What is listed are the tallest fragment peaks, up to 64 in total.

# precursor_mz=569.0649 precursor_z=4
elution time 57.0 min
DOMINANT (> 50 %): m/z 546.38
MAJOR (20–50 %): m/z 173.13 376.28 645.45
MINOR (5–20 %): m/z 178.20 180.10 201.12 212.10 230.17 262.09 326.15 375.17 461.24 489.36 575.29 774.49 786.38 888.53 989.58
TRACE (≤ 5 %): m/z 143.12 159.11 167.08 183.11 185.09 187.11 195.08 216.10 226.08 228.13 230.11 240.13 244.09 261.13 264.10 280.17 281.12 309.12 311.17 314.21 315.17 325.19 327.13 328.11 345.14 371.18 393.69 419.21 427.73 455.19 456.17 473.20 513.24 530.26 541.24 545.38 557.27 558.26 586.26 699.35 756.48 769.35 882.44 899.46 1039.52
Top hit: TVLM[Oxidation]NPNIASVQTNEVGLK[TMT6plex]
Conf.: 99%
PTMs: oxidation on M4 and a TMT 6/10/11-plex tag on K19
Mass error: +0.2 ppm
Intensity explained: 82%
Bonds covered: 13 of 18
Protein: Carbamoyl-phosphate synthase [ammonia], mitochondrial (Cps1, Q8C196)
Position in protein: 459-477
Species: Mus musculus
Observed mass: 2272.230 Da
What each peak is: y1+ +K[TMT6plex] (376.28) | y2+ +L (489.36) | y3+ +G (546.38) | y4+ +V (645.45) | y5+ +E (774.49) | y6+ +N (888.53) | y7+ +T (989.58) | b2+ +TV (201.12) | b3+ +L (314.21) | b4+ +M[Oxidation] (461.24) | b5+ +N (575.29) | b7+ +PN (786.38) | b8+ +I (899.46) | y5-H2O+ (756.48) | b2-H2O+ (183.11) | b5-H2O+ (557.27) | b5-NH3+ (558.26) | b7-NH3+ (769.35) | b8-NH3+ (882.44) | b10-H2O+ (1039.52) | a2+ (173.13) | internal SV-CO (159.11) | internal SV (187.11) | internal NP (212.10) | internal TN (216.10) | internal NE-H2O (226.08) | internal NI (228.13) | internal QT (230.11) | internal NE (244.09) | internal LM[Oxidation] (261.13) | internal M[Oxidation]N (262.09) | internal SVQ (315.17) | internal PNI (325.19) | internal NPN (326.15) | internal TNE-H2O (327.13) | internal TNE (345.14) | internal LM[Oxidation]N (375.17) | internal QTNE (473.20) | intact tag (230.17)

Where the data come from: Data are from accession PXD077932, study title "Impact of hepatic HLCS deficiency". The sample material stems from Mus musculus. Sample conditions: run type: fraction series; material: liver; genotype: Hlcs floxed; time: 24 h fasted; tmt mix: eGFP-injected control and iCre-injected Hlcs liver knockout; fraction: 15. Cleaved with trypsin. MS2 spectra: HCD, acquired on Orbitrap Fusion Lumos.